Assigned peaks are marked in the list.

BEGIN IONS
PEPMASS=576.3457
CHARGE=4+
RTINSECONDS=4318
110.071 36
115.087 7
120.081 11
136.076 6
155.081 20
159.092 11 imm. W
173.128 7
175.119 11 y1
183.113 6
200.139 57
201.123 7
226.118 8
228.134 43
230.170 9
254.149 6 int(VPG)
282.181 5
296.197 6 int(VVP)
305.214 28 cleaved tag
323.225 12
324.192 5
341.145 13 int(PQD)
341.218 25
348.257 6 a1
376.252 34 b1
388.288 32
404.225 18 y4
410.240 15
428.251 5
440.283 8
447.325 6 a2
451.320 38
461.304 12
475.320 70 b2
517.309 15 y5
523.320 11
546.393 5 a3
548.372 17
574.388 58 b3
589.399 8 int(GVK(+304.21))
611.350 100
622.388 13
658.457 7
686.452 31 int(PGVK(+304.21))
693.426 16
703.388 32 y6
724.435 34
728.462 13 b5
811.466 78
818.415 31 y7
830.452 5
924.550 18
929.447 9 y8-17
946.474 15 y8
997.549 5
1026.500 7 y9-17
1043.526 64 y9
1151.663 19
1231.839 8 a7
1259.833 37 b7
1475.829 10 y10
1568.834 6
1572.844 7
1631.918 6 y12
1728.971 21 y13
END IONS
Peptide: (+304.21)-AVVPGVK(+304.21)PQDWISAAR - very high, 99%
Modified residues: a TMTpro tag on the N-terminus and a TMTpro tag on K7
Elemental formula: C93[13C]14H174N24[15N]4O27
Theoretical neutral mass: 2301.3454 Da
Mass error: +3.6 ppm
Share of listed intensity explained: 45%
Bond coverage: 13 of 15
Protein match: Endoplasmic reticulum membrane protein complex subunit 7 (Emc7, A6HP51)
Residues: 50-65
Measured neutral mass: 2301.354 Da
Order not fixed by the main ion series: S13-A15

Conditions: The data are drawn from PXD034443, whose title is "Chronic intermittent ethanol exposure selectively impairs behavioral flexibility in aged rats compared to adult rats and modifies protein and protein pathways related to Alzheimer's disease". In terms of species, the sample is from Rattus norvegicus. Recorded for this sample: material: hippocampus; time: young adult (8 weeks old at start); tmt mix: ethanol gavage and water gavage rats; fraction: 17. The protease used was trypsin. Instrument | Q Exactive HF.